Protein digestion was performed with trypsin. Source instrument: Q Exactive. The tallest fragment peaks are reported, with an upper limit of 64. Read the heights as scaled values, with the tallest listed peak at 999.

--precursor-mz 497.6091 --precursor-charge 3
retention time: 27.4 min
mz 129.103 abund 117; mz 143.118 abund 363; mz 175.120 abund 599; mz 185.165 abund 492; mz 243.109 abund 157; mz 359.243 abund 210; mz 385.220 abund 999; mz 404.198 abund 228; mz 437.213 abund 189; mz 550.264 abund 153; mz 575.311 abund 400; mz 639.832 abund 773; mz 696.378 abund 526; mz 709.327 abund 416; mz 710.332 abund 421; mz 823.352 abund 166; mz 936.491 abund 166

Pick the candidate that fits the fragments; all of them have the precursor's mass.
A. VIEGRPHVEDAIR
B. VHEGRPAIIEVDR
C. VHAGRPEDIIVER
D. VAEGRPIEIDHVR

Candidate A, VIEGRPHVEDAIR.

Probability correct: 99%
Marked peaks: 175.120 is y1 | 359.243 is y3 | 936.491 is y8 | 575.311 is y10^2 | 639.832 is y11^2 | 696.378 is y12^2 | 185.165 is a2